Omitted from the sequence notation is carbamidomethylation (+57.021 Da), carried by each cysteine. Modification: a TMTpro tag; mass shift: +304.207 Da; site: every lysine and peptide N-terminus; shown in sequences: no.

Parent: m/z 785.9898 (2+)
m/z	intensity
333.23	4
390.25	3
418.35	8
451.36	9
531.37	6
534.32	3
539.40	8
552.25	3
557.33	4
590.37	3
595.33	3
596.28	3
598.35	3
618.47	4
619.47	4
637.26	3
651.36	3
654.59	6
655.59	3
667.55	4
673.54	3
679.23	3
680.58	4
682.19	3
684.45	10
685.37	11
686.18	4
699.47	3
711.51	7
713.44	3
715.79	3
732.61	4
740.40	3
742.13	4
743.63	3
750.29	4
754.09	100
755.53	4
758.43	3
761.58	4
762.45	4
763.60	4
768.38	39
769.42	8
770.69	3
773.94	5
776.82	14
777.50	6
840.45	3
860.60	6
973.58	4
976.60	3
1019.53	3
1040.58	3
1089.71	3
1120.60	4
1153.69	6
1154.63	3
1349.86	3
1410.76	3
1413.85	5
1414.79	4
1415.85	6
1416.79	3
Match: ILSLELM(ox)K
P(correct): 0.99
Not ruled out: none found
Mods: oxidation on M7; Chemical formula: C59[13C]14H129N11[15N]4O19S; Stretches of unproven order: none
Peak labels: a1 390.25, b1 418.35, y1 451.36, b2 531.37, a3 590.37, y2 598.35, b3 618.47, y3 711.51, b4-H2O 713.44, p-H2O++ 776.82, y4 840.45, b5 860.60, b6 973.58, y6 1040.58, b7 1120.60, y7 1153.69, y7 isotope 1154.63

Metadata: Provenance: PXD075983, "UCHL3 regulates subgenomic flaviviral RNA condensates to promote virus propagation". The sample comes from Homo sapiens. Recorded for this sample: strain: HEK293; material: streptavidin pulldown of cell lysate; extract: biotinylated proteins (BASU proximity labelling, streptavidin enrichment); mixed conditions: ZIKV sfRNA-BoxB or control RNA motif, Zika virus or mock infection. Proteins were cut into peptides with trypsin. Setup: Q Exactive HF, CID. Fragments were measured at unit resolution, so match them within 0.5 m/z.